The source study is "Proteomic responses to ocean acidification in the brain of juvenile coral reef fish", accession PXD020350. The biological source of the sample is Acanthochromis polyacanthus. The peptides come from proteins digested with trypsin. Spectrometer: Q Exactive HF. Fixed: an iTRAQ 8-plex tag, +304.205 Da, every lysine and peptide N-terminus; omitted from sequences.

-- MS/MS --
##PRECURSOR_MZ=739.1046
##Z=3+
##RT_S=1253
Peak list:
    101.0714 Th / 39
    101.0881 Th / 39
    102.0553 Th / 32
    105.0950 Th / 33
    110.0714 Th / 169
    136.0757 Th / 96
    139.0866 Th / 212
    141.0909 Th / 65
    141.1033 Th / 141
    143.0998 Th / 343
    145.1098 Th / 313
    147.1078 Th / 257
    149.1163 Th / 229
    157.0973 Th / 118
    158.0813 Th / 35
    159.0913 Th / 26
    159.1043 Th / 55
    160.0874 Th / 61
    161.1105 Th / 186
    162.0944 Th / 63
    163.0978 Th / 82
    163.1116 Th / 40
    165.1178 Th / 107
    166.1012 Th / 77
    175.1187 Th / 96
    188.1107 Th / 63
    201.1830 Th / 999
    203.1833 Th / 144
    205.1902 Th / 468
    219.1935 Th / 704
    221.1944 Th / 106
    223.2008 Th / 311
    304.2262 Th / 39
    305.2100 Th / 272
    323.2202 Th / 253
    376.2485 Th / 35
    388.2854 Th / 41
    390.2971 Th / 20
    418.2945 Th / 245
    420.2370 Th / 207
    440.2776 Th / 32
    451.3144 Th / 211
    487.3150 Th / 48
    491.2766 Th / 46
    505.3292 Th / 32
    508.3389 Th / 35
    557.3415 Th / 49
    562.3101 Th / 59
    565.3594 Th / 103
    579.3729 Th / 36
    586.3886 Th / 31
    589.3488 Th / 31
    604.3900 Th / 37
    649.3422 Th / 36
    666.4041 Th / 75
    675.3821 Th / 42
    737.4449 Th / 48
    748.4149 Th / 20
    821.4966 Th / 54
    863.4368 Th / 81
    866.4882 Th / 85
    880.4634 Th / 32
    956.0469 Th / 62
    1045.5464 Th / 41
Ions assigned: y1 at 451.3144, y2 at 579.3729, y4 at 821.4966, b1 at 420.2370, b2 at 491.2766, b3 at 562.3101, b4 at 649.3422, b5 at 748.4149, b6 at 863.4368, imm. Q at 101.0714, imm. E at 102.0553, whole tag at 305.2100
Putative peptide: DAASVDKVLEQK
Estimated confidence: 90%
Other possibilities: none in contention
Mods: only the fixed ones | Formula: C76[13C]21H167N24[15N]3O30 | Precursor error: -3.1 ppm | Explained intensity: 13% | Bond coverage: 9 of 11 | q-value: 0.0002 | Protein match: Heterogeneous nuclear ribonucleoprotein A/B (A0A3Q1HAS9) | Protein positions: 122-133 | Species: Acanthochromis polyacanthus | Order not fixed by the main ion series: K7-V8, L9-E10